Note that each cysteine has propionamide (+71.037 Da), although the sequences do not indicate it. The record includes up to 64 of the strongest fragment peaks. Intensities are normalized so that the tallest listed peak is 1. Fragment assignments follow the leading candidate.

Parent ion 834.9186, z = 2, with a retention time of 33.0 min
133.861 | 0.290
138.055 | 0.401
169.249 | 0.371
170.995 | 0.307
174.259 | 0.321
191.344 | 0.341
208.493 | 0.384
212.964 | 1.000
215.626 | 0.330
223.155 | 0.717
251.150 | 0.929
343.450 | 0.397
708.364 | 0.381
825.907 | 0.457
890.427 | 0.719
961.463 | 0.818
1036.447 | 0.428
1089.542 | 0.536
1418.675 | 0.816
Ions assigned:
  890.427 y8
  961.463 y9
  1418.675 y13
  251.150 b2
  708.364 b6
  223.155 a2
  825.907 prec-H2O²⁺
Suggested sequence: HLDTLQATAQEAQSR
Match confidence: 90%
Chemical formula: C68H113N23O26 | Calculated monoisotopic mass: 1667.8227 Da | Bonds covered: 3 of 14 | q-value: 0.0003 | Source protein: Dehydrogenase/reductase (SDR family) member 1 (DHRS1, Q2KIS4) | Order taken from the database: H1-L2, D3-Q6, T8-R15

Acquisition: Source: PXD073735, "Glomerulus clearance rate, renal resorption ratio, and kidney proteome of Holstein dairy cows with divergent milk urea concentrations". The sample was prepared from Bos taurus. Conditions of this sample: strain: German Holstein; material: kidney cortex and medulla; medium: total mixed ration, 15% crude protein. Proteins were cut into peptides with trypsin. The instrument used was Q Exactive HF.